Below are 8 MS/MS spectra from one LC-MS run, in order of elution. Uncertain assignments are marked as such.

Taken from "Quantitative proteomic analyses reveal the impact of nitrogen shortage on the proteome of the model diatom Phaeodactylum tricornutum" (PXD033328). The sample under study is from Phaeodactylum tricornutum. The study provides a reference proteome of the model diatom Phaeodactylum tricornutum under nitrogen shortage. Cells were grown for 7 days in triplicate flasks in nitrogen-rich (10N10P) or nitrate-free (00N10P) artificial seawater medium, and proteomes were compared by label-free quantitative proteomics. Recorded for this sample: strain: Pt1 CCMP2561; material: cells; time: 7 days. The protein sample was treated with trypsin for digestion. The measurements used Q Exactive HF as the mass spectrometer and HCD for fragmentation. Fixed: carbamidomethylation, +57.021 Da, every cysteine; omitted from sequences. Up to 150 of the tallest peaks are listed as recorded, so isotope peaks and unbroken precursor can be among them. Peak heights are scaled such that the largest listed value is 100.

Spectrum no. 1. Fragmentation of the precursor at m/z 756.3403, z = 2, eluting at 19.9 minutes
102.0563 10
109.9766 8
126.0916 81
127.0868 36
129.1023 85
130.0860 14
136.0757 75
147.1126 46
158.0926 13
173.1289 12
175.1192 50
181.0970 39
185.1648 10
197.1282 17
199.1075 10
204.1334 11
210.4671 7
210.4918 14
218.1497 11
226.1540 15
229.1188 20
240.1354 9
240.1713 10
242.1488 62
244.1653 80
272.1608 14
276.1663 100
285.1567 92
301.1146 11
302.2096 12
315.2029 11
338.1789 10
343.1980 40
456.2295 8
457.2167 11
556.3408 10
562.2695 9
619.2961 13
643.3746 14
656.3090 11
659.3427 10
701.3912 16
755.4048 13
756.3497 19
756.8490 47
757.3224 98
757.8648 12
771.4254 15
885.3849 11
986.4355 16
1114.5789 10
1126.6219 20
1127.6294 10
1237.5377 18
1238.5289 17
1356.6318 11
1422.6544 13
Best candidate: unassigned

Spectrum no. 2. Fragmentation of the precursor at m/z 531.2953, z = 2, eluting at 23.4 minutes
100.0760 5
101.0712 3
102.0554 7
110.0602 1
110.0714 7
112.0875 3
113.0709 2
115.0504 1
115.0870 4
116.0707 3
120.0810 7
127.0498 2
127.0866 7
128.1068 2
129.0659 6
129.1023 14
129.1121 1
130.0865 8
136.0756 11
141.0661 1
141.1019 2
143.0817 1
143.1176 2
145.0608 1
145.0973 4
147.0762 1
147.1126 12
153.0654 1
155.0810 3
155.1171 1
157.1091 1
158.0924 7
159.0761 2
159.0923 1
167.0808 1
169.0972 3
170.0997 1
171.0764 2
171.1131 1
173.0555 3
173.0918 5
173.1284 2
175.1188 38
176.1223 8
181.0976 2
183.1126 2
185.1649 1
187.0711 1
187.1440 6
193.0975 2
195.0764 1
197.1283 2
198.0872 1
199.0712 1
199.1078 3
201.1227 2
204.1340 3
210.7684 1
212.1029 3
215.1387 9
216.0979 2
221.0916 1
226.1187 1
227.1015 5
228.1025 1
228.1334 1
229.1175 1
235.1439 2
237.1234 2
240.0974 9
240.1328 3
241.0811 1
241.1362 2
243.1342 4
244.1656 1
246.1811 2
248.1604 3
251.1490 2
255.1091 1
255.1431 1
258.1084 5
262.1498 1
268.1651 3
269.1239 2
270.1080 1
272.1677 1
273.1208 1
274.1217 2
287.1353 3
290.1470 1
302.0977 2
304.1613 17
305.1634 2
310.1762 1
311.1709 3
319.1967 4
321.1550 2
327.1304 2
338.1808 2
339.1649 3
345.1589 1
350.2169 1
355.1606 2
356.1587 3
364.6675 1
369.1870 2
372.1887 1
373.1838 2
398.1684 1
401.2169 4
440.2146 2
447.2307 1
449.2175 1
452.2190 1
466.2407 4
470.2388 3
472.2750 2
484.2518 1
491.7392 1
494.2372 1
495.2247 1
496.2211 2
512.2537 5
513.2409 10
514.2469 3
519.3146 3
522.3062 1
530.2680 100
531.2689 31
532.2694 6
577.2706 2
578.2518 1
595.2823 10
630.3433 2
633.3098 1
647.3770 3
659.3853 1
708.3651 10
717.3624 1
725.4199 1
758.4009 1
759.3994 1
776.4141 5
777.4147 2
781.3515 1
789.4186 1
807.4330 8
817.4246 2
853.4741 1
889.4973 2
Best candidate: ATLEQSIATK
How sure: very high
Matched intensity: 15%
Assignments: 147.1126 [y1]; 248.1604 [y2]; 319.1967 [y3]; 519.3146 [y5]; 647.3770 [y6]; 776.4141 [y7]; 889.4973 [y8]; 173.0918 [b2]; 129.1023 [y1-H2O]; 130.0865 [y1-NH3]; 630.3433 [y6-NH3]; 758.4009 [y7-H2O]; 155.0810 [b2-H2O]; 268.1651 [b3-H2O]; 145.0973 [a2]; 101.0712 [immonium Q]; 102.0554 [immonium E]; 759.3994 [y7-H2O M+1]; 777.4147 [y7 M+1]

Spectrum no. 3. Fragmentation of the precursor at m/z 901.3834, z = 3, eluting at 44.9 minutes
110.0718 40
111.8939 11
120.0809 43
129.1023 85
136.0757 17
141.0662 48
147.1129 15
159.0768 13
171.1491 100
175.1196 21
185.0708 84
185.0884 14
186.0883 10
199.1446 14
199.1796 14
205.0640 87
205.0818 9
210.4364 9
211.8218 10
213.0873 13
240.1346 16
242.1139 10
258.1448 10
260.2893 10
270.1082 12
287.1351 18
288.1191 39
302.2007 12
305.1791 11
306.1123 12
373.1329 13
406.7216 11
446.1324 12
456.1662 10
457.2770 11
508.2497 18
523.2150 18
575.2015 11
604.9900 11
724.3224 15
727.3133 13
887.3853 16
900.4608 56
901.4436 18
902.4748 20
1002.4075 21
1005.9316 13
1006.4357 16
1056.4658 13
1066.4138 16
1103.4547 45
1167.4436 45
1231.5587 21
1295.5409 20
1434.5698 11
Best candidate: M[Oxidation]GTTDAVAAEETDVKTDYTDM[Oxidation]YSR
How sure: high
Matched intensity: 26%
Assignments: 175.1196 [y1]; 1066.4138 [y8]; 1295.5409 [y10]; 1005.9316 [y17^2+]; 205.0640 [b2]; 306.1123 [b3]; 508.2497 [y4-CH4SO]; 724.3224 [y6-CH4SO]; 887.3853 [y7-CH4SO]; 1231.5587 [y10-CH4SO]; 141.0662 [b2-CH4SO]; 242.1139 [b3-CH4SO]; 136.0757 [immonium Y]; 1006.4357 [y17^2+ M+1]

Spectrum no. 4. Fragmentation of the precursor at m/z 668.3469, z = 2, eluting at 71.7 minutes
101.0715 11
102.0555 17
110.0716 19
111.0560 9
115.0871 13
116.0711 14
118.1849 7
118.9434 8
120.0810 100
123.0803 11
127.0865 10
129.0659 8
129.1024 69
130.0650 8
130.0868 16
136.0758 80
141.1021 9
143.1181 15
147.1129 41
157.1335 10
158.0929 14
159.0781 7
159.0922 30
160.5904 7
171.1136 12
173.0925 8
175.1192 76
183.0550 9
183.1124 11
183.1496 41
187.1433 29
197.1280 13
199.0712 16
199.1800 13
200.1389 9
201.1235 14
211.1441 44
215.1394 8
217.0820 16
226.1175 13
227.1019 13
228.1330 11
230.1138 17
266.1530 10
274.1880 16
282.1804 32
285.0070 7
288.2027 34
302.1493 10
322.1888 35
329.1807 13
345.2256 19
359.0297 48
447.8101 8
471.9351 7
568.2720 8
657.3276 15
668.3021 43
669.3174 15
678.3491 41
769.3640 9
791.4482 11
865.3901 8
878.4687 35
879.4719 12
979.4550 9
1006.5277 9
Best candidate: ESLQSIGFGELR
How sure: high
Matched intensity: 30%
Assignments: 175.1192 [y1]; 288.2027 [y2]; 678.3491 [y6]; 791.4482 [y7]; 878.4687 [y8]; 1006.5277 [y9]; 217.0820 [b2]; 158.0929 [y1-NH3]; 199.0712 [b2-H2O]; 102.0555 [a1]; 329.1807 [int SLQ]; 101.0715 [immonium Q]; 120.0810 [immonium F]; 879.4719 [y8 M+1]

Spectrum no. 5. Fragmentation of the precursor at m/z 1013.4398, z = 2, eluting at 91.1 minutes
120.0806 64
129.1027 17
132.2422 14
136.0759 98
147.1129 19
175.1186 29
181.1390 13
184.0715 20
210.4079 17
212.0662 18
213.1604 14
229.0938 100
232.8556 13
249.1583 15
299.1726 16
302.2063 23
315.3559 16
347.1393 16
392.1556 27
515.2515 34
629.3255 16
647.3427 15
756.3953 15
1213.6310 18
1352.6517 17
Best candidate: not identified

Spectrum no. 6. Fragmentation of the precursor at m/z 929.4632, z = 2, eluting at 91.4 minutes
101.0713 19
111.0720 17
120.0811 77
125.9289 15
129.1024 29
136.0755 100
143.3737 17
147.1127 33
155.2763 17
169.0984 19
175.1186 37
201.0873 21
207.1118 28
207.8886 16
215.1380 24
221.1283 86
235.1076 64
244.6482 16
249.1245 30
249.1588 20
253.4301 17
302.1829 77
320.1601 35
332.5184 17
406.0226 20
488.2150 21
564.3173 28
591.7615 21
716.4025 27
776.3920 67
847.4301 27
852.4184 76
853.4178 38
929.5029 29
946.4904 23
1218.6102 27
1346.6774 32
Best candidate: no confident match

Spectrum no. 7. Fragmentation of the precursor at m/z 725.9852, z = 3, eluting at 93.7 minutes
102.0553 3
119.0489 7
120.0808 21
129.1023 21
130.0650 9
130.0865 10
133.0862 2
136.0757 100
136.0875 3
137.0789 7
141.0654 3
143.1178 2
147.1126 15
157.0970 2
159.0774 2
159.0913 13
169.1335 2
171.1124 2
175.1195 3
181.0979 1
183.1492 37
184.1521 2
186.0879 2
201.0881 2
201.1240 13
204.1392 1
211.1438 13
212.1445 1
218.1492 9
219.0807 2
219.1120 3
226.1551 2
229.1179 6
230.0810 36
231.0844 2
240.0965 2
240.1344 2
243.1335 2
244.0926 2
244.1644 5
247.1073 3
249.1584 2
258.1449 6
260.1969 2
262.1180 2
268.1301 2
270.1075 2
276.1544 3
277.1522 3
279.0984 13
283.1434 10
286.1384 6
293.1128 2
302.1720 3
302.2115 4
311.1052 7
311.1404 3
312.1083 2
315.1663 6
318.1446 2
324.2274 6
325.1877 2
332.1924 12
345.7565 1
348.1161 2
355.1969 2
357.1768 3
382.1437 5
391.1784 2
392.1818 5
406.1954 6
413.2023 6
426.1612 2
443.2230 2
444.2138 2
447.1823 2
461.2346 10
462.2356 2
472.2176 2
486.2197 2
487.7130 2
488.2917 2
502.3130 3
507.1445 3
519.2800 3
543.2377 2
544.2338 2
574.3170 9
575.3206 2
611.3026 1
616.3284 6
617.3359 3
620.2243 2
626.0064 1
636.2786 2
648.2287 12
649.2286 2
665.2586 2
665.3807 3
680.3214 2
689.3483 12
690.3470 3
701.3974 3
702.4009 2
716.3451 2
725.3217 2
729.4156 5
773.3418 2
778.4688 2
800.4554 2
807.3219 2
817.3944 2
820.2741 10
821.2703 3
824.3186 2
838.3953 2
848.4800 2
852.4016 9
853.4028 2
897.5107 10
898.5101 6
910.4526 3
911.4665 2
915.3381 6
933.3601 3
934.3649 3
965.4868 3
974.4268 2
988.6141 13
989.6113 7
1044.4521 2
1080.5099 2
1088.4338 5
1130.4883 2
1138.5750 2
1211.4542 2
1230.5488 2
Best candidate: no confident match

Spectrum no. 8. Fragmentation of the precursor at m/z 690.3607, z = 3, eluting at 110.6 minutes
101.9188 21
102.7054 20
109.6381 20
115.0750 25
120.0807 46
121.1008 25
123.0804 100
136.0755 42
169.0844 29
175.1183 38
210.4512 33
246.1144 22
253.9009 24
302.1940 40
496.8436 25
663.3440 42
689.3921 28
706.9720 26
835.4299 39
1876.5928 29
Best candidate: not identified